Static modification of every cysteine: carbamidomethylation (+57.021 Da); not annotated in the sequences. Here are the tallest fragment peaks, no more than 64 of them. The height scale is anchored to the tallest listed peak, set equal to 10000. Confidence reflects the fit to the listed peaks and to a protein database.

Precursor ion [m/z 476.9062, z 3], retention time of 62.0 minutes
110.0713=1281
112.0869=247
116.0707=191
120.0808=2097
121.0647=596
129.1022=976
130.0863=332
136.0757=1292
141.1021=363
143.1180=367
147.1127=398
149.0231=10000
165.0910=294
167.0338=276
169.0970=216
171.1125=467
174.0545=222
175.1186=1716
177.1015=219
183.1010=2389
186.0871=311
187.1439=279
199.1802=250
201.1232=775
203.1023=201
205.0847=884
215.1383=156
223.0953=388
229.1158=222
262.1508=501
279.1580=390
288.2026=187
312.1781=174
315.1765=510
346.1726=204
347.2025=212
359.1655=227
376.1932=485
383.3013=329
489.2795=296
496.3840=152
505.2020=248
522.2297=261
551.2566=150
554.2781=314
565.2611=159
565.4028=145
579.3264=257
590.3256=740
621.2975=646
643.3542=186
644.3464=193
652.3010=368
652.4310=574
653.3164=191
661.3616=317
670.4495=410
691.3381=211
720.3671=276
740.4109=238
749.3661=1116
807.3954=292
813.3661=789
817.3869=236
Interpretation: LGFANLPEQM[+15.9949]HR
Estimated probability: 0.60
Precursor neutral mass: 1427.697 Da
Fragment ions: 175.1186 [y1], 312.1781 [y2], 813.3661 [y6], 171.1125 [b2], 749.3661 [y6-CH4SO], 621.2975 [y10-NH3++], 143.1180 [a2], 110.0713 [imm. H], 112.0869 [imm. R-NH3], 120.0808 [imm. F]

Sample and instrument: The sample was sourced from Schistosoma mansoni. Experimental condition: material: male head; time: adult, 45 days after mouse infection; sex: male. Proteins were subjected to digestion with trypsin.